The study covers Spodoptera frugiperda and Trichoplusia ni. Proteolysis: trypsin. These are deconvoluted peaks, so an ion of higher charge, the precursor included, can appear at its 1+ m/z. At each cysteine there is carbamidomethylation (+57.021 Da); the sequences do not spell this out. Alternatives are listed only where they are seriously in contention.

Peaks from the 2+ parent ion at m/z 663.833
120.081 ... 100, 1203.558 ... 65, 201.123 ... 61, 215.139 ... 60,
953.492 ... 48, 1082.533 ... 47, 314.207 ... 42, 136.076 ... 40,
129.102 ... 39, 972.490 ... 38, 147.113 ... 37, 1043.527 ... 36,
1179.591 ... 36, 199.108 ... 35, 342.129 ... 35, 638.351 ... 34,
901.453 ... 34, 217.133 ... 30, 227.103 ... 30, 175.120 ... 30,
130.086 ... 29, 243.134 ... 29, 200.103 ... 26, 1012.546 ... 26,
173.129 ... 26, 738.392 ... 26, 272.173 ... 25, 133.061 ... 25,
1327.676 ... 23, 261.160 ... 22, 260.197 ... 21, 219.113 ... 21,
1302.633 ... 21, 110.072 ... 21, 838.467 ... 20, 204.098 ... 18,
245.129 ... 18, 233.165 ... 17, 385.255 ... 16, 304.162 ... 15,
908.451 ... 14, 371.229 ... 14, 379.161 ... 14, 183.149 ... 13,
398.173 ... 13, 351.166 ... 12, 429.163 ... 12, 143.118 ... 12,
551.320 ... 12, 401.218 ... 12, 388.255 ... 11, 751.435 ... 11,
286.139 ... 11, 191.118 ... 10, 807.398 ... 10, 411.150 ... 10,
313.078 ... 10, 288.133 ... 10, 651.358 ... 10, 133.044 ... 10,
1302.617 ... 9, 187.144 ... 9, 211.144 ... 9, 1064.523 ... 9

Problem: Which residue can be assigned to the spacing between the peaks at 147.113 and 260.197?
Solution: The distance between the peaks is 113.084, which fits the residue mass of leucine or isoleucine (L/I), 113.084.

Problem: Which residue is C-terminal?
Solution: Lysine, written K.

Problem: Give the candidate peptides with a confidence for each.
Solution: FPEDSISYQLK - 99%

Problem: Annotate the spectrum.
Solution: 120.081: F immonium | 129.102: y(1)-H2O+ | 130.086: y(1)-NH3+ | 136.076: Y immonium | 147.113: y(1)+ | 217.133: a(2)+ | 245.129: b(2)+ | 260.197: y(2)+ | 342.129: int(PED) | 371.229: y(3)-NH3+ | 379.161: int(SYQ) | 388.255: y(3)+ | 429.163: int(PEDS) | 551.320: y(4)+ | 638.351: y(5)+ | 751.435: y(6)+ | 838.467: y(7)+ | 953.492: y(8)+ | 1064.523: y(9)-H2O+ | 1082.533: y(9)+ | 1179.591: y(10)+

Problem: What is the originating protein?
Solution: SFRICE_014251 (SFRICE_014251, A0A2H1WBR5, Spodoptera frugiperda), residues 220 to 230; it is shared, with other genes numbering 1.

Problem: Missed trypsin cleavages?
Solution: No.